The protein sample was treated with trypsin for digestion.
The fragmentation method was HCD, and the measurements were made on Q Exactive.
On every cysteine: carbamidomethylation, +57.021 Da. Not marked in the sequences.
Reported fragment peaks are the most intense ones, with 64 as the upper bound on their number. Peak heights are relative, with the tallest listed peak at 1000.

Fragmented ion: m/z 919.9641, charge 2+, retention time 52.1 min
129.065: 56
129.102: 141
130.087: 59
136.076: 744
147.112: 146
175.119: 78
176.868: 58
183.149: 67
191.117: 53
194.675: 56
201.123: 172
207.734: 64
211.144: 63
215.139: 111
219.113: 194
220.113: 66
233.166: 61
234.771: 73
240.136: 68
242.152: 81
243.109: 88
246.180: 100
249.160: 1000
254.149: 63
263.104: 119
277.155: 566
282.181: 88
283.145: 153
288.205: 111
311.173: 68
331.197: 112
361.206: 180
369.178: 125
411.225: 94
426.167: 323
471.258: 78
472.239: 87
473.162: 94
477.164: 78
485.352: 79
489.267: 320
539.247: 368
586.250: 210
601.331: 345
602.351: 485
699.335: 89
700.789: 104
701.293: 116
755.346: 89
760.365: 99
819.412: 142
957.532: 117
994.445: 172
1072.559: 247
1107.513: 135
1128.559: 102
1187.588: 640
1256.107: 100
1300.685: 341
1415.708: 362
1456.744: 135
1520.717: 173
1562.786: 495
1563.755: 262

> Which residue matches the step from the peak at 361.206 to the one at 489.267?
The separation is 128.061, consistent with glutamine (Q) at residue mass 128.059.

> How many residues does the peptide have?
A total of 15 residues.

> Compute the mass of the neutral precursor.
First m/z − 1.00728, then × 2: 1837.914 Da.

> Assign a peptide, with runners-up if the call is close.
IYFDIDDNQIIQDVK, almost certain, 99%

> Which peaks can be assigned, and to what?
129.102,y1-18
130.087,y1-17
136.076,Imm-Y
147.112,y1
243.109,internal NQ
246.180,y2
249.160,a2
263.104,internal FD
277.155,b2
361.206,y3
426.167,internal YFD
471.258,y4-18
472.239,y4-17
473.162,internal DDNQ
489.267,y4
539.247,b4
602.351,y5
957.532,y8
1072.559,y9
1187.588,y10
1300.685,y11
1415.708,y12
1562.786,y13